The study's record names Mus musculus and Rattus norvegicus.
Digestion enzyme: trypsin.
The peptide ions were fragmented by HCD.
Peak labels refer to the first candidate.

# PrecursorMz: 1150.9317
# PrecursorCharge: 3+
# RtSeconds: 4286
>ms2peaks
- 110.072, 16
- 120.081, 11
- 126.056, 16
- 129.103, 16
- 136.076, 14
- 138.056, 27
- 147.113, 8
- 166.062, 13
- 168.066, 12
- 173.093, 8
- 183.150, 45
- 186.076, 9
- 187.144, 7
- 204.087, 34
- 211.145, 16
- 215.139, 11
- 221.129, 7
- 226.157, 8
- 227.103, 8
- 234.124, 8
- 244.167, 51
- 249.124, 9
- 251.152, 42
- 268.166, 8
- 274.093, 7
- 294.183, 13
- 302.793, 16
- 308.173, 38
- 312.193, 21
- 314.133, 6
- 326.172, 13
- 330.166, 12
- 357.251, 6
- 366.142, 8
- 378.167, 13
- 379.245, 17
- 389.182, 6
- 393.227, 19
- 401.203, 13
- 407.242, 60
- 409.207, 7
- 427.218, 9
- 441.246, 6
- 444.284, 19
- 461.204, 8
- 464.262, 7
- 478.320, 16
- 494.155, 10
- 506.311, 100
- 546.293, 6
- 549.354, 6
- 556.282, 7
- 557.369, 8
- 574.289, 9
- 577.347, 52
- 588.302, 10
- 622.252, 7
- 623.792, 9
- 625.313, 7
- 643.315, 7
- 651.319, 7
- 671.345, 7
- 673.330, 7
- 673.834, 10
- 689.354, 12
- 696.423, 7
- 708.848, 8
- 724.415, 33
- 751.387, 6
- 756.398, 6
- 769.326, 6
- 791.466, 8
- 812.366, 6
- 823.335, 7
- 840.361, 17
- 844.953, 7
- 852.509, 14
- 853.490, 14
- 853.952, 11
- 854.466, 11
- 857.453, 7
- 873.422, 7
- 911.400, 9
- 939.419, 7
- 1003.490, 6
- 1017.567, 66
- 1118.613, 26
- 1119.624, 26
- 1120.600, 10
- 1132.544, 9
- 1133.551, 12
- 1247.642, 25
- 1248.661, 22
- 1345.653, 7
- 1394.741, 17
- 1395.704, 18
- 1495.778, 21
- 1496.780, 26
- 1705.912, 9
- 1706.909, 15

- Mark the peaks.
  - y1, 147.113
- y2, 244.167
- y3, 357.251
- y4, 444.284
- y5, 557.369
- y7, 791.466
- y9, 1017.567
- y10, 1118.613
- y11, 1247.642
- y12, 1394.741
- y13, 1495.778
- y15, 1705.912
- b2, 251.152
- b3, 308.173
- b4, 407.242
- b5, 506.311
- b6, 577.347
- b7, 724.415
- b8, 852.509
- b9, 1003.490
- b10, 1132.544
- b11++, 623.792
- b12, 1345.653
- b12++, 673.330
- b13++, 708.848
- b16++, 873.422
- y1-H2O, 129.103
- y2-H2O, 226.157
- y12-NH3++, 689.354
- y15-NH3++, 844.953
- a4, 379.245
- a6, 549.354
- a7, 696.423
- internal AT, 173.093
- internal PI-CO, 183.150
- internal TL-CO, 187.144
- internal PI, 211.145
- internal TL, 215.139
- internal TF-CO, 221.129
- internal PE, 227.103
- internal TF, 249.124
- internal PIT-H2O, 294.183
- internal PIT, 312.193
- internal PES, 314.133
- internal LDP, 326.172
- internal TLD, 330.166
- internal TFE, 378.167
- internal HGVV, 393.227
- internal ATLD, 401.203
- internal TLDP, 427.218
- internal PESF, 461.204
- internal C[Trioxidation]ENV, 494.155
- internal PESFI, 574.289
- internal PITFE, 588.302
- immonium H, 110.072
- immonium F, 120.081
- b12++ 13C, 673.834
- y10 13C, 1119.624
- b10 13C, 1133.551
- y13 13C, 1496.780
- y15 13C, 1706.909

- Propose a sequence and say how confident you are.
  IHGVVAFKC[Trioxidation]ENVATLDPITFETPESFISLPK - strong, 90%

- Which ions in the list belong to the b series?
  b2, b3, b4, b5, b6, b7, b8, b9, b10, b11, b12, b13 and b16.

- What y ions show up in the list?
  y1, y2, y3, y4, y5, y7, y9, y10, y11, y12, y13 and y15.

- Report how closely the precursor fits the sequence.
  m/z calculated: 1150.9216. Resulting error: +8.8 ppm.

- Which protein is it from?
  Neurexin-1 (Nrxn1, Q9CS84, Mus musculus), residues 472 to 502 (not unique: other genes encoding it, 2).